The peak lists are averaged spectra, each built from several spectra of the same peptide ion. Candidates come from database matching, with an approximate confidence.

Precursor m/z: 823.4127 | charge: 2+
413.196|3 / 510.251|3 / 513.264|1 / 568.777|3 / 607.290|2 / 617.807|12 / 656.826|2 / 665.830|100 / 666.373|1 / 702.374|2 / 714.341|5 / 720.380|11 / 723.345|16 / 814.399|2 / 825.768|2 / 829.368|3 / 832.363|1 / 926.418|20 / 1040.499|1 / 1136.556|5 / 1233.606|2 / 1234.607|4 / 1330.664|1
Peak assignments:
| m/z | ion |
|---|---|
| 513.264 | y5 |
| 714.341 | y8 |
| 829.368 | y9 |
| 926.418 | y10 |
| 1136.556 | y12 |
| 568.777 | y12++ |
| 1233.606 | y13 |
| 1330.664 | y14 |
| 665.830 | y14++ |
| 723.345 | y15++ |
| 413.196 | b4 |
| 510.251 | b5 |
| 607.290 | b6 |
| 720.380 | b7 |
| 656.826 | y14-H2O++ |
| 702.374 | b7-H2O |
| 814.399 | precursor-H2O++ |
Likeliest peptide: SLDPPPLPN(deam)GGSPSGPR
Match probability: 0.99
Theoretical neutral mass: 1644.8107 Da
Matched intensity: 90%
Bond coverage: 9 of 16
Residues the ladder does not order: S1-L2, G10-S12, P13-R17

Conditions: This one is from Zea mays. Peptides were fragmented with CID.